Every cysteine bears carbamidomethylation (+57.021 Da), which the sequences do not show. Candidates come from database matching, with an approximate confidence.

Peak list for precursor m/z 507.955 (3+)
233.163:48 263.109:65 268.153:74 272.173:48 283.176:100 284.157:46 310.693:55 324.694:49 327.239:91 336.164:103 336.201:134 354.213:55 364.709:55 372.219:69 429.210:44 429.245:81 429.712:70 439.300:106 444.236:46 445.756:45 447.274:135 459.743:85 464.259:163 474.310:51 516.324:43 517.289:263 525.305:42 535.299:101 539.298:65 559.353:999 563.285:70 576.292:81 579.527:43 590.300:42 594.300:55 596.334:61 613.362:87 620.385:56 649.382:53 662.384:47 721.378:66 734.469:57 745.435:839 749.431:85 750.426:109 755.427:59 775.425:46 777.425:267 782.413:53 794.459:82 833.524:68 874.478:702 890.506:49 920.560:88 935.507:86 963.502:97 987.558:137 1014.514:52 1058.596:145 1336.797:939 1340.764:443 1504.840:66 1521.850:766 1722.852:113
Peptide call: unassigned
Measured neutral mass: 1520.843 Da

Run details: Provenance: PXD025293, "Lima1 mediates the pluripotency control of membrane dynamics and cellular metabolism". Biological source: Mus musculus. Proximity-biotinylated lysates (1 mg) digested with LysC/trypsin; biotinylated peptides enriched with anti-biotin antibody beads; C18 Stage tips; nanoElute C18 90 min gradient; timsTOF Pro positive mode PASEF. Experimental condition: treatment: proximity-dependent biotinylation of Lima1 interactors; extract: anti-biotin antibody enrichment of biotinylated peptides. Protein cleavage by trypsin. Acquisition was done on timsTOF Pro. Fragments with a clear isotope pattern were recalculated as singly charged ions.